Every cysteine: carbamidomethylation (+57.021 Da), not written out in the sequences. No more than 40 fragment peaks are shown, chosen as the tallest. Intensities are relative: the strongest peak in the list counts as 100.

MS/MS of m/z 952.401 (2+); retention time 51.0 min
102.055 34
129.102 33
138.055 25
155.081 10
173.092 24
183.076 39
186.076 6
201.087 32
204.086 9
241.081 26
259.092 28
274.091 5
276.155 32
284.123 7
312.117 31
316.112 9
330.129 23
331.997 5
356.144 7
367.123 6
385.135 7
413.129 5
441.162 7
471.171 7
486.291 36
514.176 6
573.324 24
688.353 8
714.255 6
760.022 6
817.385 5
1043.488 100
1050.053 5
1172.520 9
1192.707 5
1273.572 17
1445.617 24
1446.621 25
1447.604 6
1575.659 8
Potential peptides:
1) EAEEGDTEPEEDSPLKE [0.99]
Modified residues: none
Molecular formula: C77H118N18O38
Calculated monoisotopic mass: 1902.7854 Da
Protein: Trans-golgi network protein 2 (TGOLN2, A0A3Q2KP35)
Organism: Equus caballus
Observed mass: 1902.787 Da
Order not fixed by the main ion series: E1-A2, G5-D6, P9-E10, P14-L15, K16-E17
Labelled peaks:
102.055 34 a1
129.102 33 n/a
138.055 25 n/a
155.081 10 n/a
173.092 24 a2
183.076 39 b2-H2O
186.076 6 n/a
201.087 32 b2
204.086 9 n/a
241.081 26 int EE-H2O
259.092 28 int EE
274.091 5 n/a
276.155 32 y2
284.123 7 n/a
312.117 31 b3-H2O
316.112 9 int EEG
330.129 23 b3
331.997 5 n/a
356.144 7 int EPE
367.123 6 n/a
385.135 7 n/a
413.129 5 n/a
441.162 7 b4-H2O
471.171 7 int PEED
486.291 36 y4
514.176 6 n/a
573.324 24 y5
688.353 8 y6
714.255 6 b7-H2O
760.022 6 n/a
817.385 5 y7
1043.488 100 y9
1050.053 5 n/a
1172.520 9 y10
1192.707 5 n/a
1273.572 17 y11
1445.617 24 y13
1446.621 25 y13 isotope
1447.604 6 n/a
1575.659 8 n/a

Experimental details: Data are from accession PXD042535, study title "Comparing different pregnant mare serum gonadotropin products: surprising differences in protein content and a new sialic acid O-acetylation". The specimen is from Equus caballus. Experimental condition: material: pregnant mare serum gonadotropin product; product: company D. Peptides were produced with trypsin as the protease. Instrument: Q Exactive.